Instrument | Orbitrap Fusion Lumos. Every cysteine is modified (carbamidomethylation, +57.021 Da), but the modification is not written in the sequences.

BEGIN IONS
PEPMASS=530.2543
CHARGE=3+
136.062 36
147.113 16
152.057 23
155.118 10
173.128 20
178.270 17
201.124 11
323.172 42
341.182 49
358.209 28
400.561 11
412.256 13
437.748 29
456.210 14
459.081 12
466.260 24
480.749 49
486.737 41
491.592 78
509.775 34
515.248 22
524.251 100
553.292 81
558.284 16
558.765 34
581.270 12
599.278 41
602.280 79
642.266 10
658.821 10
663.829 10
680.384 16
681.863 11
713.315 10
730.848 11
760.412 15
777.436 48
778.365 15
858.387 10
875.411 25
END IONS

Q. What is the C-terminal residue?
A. It is lysine (K).

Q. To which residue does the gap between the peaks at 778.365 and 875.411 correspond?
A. Taking the difference yields 97.046, in agreement with proline (P), residue mass 97.053.

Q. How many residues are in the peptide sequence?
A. Peptide length = 15 residues.

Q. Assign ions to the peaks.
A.
mz,ion
147.11,y1
173.13,internal-SI-CO
201.12,internal-SI
341.18,y3-NH3
358.21,y3
437.75,y8-H3PO4²⁺
456.21,b5-NH3
466.26,y9-H3PO4²⁺
486.74,y8²⁺
509.78,y10-H3PO4²⁺
515.25,y9²⁺
524.25,precursor-H2O³⁺
553.29,y11-H3PO4²⁺
558.77,y10²⁺
599.28,b7-H2O
602.28,y11²⁺
658.82,y12²⁺
680.38,y6-H3PO4
681.86,y14-H3PO4²⁺
713.32,b14-NH3²⁺
730.85,y14²⁺
777.44,y7-H3PO4
778.37,y6
858.39,y7-NH3
875.41,y7

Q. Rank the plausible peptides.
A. QGSISSGPPPRS[Phospho]PNK (confidence 99%)

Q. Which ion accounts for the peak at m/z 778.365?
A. Peak m/z 778.365 -> y6: the last 6 residues (PRSPNK), charge 1+.